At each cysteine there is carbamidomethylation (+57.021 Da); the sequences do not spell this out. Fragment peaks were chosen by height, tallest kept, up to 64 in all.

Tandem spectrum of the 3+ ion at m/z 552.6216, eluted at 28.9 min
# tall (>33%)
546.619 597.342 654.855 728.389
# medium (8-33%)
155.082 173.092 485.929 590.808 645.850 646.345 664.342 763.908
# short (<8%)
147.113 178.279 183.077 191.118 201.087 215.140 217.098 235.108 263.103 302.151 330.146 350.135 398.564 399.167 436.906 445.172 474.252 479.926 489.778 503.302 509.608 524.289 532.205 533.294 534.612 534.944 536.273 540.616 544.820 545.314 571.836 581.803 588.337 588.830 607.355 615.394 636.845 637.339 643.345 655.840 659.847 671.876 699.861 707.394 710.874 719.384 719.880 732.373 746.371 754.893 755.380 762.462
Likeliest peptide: EAFDSTSRFARLQK (very high, 99%)
Mass error: +0.2 ppm
Intensity explained: 81%
Backbone bonds with an ion: 8 of 13
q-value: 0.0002
Order not shown by the fragments: S5-T6, S7-R8, A10-Q13
Ion assignments:
147.113	y1 +K
615.394	y5
762.462	y6 +F
503.302	y8^2+ +SR
597.342	y10^2+ +ST
654.855	y11^2+ +D
436.906	y11^3+
728.389	y12^2+ +F
485.929	y12^3+
763.908	y13^2+ +A
509.608	y13^3+
201.087	b2 +EA
755.380	b13^2+
544.820	y9-18^2+
545.314	y9-17^2+
588.337	y10-18^2+
588.830	y10-17^2+
645.850	y11-18^2+
646.345	y11-17^2+
719.384	y12-18^2+
719.880	y12-17^2+
183.077	b2-18
330.146	b3-18
445.172	b4-18
532.205	b5-18
746.371	b13-18^2+
173.092	a2
546.619	prec-18^3+
235.108	internal FD-28
263.103	internal FD
350.135	internal FDS

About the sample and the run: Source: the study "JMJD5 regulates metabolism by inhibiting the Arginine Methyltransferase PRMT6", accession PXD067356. Species in the dataset: Homo sapiens and Mus musculus. Digest: trypsin. For these measurements the instrument was Orbitrap Fusion Lumos and fragmentation was done by HCD.